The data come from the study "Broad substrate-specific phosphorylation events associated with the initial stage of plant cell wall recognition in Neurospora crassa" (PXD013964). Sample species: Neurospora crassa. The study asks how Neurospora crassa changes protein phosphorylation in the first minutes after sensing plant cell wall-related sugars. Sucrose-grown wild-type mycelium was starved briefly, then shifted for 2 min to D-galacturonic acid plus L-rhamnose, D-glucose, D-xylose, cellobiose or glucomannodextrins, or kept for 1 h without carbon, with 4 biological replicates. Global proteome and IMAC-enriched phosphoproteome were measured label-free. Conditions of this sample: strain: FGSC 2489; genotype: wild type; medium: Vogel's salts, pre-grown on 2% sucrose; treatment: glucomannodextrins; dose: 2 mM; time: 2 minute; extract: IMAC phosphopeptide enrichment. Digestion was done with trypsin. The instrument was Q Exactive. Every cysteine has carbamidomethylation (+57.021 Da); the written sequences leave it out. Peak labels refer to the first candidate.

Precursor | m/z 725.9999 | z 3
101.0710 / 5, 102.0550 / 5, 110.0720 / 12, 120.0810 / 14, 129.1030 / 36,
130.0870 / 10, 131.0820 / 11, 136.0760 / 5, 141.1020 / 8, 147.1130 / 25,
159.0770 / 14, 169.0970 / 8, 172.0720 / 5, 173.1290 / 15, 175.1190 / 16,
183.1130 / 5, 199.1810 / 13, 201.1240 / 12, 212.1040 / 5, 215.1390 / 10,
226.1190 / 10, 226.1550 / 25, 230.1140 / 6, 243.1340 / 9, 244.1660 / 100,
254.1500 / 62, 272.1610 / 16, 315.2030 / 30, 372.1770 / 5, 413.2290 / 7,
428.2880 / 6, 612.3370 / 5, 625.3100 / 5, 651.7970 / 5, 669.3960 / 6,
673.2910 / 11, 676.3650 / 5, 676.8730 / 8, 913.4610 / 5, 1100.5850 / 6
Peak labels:
102.0550: Imm-E
110.0720: Imm-H
129.1030: y1-H2O
130.0870: y1-NH3
131.0820: a2
141.1020: internal AP-CO
147.1130: y1
159.0770: b2
169.0970: internal AP
173.1290: internal SI-CO
183.1130: internal SI-H2O
201.1240: internal SI
215.1390: internal EI-CO
226.1550: y2-H2O
243.1340: internal EI
244.1660: y2
254.1500: b3-H2O
272.1610: b3
315.2030: y3
372.1770: internal EEI
428.2880: y4
651.7970: y12++
913.4610: y9-H3PO4
Candidate: ASILSADTDGPHSAS(+79.97)EEIAPK
Confidence: 0.55
Other possibilities: ASILSADTDGPHS(+79.97)ASEEIAPK - 0.35
The doubt is over which residue is modified.